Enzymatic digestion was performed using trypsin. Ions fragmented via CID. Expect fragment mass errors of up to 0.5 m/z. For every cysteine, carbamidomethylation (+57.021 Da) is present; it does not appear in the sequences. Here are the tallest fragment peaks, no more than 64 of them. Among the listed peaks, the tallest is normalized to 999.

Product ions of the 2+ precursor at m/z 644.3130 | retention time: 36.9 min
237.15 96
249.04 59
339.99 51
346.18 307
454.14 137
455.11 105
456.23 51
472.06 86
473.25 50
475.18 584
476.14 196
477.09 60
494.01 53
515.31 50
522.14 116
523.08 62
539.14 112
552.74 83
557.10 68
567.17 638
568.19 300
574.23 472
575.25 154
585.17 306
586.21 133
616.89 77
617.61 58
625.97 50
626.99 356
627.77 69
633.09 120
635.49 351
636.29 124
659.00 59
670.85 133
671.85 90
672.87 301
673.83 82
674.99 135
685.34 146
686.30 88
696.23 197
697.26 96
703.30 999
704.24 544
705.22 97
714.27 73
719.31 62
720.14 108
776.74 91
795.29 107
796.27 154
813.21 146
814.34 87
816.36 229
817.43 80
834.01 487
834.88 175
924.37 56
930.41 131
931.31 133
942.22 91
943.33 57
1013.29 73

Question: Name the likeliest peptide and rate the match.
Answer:
* EDINIEVEGNR (firm)

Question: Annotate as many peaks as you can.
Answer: {"346.18": "y3", "475.18": "y4", "574.23": "y5", "703.30": "y6", "816.36": "y7", "930.41": "y8", "522.14": "y9 2+", "472.06": "b4", "585.17": "b5", "714.27": "b6", "813.21": "b7", "339.99": "b3-H2O", "454.14": "b4-H2O", "567.17": "b5-H2O", "696.23": "b6-H2O", "795.29": "b7-H2O", "796.27": "b7-NH3", "924.37": "b8-H2O", "635.49": "prec-H2O 2+", "476.14": "y4 isotope", "568.19": "b5-H2O isotope", "575.25": "y5 isotope", "586.21": "b5 isotope", "704.24": "y6 isotope", "814.34": "b7 isotope", "817.43": "y7 isotope"}

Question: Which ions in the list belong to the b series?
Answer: b4, b5, b6 and b7.